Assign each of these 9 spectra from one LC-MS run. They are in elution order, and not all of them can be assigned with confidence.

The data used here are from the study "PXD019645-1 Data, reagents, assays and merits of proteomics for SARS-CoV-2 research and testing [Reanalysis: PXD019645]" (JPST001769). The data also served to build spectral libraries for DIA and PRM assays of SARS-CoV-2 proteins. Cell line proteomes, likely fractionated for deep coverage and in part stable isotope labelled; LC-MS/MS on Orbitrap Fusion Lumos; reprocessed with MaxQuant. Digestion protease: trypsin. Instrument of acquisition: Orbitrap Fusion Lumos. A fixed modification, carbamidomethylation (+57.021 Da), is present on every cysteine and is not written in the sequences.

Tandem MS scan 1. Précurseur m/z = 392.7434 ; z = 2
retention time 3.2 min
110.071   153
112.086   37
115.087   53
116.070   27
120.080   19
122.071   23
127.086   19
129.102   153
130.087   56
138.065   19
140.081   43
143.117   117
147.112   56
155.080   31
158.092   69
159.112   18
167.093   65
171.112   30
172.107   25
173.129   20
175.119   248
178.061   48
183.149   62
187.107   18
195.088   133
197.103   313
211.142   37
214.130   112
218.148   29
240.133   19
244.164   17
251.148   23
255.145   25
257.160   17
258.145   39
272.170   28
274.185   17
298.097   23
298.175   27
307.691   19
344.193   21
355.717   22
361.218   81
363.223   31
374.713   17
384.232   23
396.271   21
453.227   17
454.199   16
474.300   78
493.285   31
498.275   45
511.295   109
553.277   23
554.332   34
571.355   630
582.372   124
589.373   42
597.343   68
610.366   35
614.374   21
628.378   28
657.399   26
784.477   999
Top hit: GRPLSVR 90%
Calculated mass: 783.4715 Da | Precursor mass error: +0.9 ppm | Explained intensity: 63% | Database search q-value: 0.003
Fragment matches: immonium R-NH3 112.086; y1-NH3 158.092; y1 175.119; b2-NH3 197.103; b2 214.130; y2-NH3 257.160; y2 274.185; PLS internal 298.175; y3-NH3 344.193; y6-NH3(2+) 355.717; y3 361.218; prec-NH3(2+) 384.232; y4 474.300; b5-H2O 493.285; b5 511.295; y5-NH3 554.332; y5 571.355; a6 582.372; b6 610.366; prec 784.477

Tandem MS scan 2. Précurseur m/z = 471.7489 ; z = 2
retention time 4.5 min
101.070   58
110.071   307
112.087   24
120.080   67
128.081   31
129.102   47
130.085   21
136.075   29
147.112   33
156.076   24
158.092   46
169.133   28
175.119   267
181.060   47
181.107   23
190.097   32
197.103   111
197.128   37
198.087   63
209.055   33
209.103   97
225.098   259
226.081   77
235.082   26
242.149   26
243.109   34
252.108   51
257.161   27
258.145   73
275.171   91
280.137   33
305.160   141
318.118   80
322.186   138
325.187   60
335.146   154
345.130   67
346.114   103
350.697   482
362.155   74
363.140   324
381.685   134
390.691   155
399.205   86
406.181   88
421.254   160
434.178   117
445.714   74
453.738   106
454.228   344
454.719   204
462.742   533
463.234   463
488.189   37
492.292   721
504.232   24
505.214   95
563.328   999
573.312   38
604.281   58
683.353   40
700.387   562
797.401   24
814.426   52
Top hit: QHNAAVFR 70%
Fragment matches: a1 101.070; immonium H 110.071; immonium R-NH3 112.087; immonium F 120.080; y1-NH3 158.092; y1 175.119; AAV internal 242.149; HN internal 252.108; y2-NH3 305.160; y2 322.186; b3-H2O 362.155; b3-NH3 363.140; y7-NH3(2+) 399.205; y3 421.254; b4-NH3 434.178; prec-H2O(2+) 462.742; prec-NH3(2+) 463.234; y4 492.292; b5-H2O 504.232; b5-NH3 505.214; y5 563.328; b6-NH3 604.281; y7-NH3 797.401; y7 814.426

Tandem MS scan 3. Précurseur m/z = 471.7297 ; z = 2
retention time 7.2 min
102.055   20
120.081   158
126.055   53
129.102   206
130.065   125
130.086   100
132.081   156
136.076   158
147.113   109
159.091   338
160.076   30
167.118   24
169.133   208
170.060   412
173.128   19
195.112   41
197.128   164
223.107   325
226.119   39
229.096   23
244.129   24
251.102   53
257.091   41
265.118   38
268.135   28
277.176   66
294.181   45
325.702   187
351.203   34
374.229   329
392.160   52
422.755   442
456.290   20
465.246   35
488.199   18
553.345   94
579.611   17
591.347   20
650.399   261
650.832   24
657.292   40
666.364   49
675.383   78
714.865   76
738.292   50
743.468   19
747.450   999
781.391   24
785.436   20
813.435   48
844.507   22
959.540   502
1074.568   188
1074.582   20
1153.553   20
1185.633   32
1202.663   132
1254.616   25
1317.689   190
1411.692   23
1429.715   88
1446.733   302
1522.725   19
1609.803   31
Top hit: no peptide assigned

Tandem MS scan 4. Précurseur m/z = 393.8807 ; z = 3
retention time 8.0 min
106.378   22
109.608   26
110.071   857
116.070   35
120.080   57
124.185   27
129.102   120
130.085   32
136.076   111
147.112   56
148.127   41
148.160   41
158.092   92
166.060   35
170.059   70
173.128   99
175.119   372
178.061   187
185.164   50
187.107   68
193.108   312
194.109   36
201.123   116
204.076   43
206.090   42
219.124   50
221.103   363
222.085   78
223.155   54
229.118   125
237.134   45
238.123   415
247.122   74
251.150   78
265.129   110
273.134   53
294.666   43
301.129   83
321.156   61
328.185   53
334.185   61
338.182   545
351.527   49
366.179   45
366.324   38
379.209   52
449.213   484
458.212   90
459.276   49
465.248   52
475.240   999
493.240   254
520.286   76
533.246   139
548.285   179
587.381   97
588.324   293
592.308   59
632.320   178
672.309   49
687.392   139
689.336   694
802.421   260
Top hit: unassigned

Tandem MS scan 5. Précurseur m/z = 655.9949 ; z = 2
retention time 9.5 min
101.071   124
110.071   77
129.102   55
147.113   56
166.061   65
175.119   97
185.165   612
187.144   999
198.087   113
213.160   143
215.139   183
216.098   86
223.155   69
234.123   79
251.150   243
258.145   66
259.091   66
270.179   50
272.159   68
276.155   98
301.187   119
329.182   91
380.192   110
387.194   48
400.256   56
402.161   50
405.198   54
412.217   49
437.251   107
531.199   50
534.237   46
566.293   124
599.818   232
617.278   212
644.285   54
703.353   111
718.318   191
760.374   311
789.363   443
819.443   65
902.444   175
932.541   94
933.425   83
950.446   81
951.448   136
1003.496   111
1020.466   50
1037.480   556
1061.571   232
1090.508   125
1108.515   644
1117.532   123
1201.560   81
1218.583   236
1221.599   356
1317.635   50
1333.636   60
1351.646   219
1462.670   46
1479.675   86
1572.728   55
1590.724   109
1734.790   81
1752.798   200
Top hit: no peptide assigned

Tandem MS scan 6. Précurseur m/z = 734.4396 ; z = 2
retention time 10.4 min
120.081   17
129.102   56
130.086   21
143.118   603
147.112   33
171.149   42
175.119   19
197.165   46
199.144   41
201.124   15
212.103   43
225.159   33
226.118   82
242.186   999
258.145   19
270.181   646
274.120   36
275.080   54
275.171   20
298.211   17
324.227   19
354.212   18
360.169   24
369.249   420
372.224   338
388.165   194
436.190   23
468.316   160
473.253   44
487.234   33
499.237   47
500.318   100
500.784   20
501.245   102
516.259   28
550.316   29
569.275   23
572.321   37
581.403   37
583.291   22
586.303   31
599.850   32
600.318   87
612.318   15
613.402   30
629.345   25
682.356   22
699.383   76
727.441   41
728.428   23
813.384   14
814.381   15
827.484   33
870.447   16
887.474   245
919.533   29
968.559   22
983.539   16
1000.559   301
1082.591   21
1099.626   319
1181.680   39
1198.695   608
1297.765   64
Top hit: unidentified

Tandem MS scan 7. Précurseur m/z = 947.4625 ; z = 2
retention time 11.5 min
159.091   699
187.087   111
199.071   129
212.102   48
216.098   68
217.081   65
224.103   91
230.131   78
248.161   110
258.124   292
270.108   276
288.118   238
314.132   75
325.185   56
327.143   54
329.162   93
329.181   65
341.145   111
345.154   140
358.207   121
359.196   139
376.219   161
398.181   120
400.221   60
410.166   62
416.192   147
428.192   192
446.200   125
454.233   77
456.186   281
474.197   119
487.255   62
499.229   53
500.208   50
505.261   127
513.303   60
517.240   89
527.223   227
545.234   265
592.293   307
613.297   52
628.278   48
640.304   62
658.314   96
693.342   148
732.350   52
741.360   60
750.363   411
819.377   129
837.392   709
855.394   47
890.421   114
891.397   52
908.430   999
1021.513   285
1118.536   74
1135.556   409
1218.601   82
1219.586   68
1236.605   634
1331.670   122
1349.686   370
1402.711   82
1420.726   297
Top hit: no confident match

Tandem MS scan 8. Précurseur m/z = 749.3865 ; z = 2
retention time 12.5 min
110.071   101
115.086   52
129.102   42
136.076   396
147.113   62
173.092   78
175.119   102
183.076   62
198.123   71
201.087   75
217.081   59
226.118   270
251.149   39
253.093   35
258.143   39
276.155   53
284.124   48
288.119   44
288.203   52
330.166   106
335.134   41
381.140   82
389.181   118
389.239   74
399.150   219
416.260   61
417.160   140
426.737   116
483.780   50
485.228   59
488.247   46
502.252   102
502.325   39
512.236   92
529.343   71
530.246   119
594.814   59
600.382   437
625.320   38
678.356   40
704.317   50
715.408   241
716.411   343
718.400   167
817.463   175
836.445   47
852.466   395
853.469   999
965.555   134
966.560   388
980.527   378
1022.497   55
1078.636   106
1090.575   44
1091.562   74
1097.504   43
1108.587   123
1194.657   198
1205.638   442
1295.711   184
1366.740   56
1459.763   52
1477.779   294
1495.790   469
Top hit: unassigned

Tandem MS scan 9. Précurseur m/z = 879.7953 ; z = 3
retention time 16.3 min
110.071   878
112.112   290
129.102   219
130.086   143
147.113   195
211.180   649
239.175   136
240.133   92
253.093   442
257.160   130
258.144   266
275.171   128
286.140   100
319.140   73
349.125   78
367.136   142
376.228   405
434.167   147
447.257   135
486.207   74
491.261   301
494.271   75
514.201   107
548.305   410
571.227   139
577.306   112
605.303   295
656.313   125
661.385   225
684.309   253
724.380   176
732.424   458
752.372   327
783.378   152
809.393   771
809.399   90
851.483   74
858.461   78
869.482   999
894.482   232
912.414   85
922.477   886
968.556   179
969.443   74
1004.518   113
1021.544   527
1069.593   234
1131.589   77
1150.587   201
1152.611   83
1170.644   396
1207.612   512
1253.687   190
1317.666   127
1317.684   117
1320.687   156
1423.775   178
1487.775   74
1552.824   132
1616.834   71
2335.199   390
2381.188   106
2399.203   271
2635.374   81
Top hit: no reliable match